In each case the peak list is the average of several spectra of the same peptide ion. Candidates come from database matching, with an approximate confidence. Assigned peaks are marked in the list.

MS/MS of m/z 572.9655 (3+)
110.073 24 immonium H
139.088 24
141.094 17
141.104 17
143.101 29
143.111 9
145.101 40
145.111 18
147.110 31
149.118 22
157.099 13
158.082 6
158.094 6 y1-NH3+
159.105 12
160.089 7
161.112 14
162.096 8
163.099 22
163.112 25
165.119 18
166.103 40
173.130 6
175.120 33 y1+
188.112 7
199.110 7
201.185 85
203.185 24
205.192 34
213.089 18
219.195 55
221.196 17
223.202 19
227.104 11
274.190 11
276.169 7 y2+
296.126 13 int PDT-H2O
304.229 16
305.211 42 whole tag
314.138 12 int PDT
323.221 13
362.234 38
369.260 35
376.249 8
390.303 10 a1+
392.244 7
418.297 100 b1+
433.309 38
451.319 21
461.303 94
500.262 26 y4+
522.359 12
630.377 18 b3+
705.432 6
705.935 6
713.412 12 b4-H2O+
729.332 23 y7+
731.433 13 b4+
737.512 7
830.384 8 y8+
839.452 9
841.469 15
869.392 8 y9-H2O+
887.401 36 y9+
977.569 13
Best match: [+304.2054]-LPDTVGTGGDSHTR (confident)
Theoretical neutral mass: 1715.8745 Da
Share of listed intensity explained: 28%
Source protein: Aconitate hydratase B (acnB, P36683)
Location: 488-501
Organism: Escherichia coli
Residues whose order the peaks leave open: P2-D3, G8-D10, S11-H12

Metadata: Organism(s): Escherichia coli. Ions fragmented via HCD.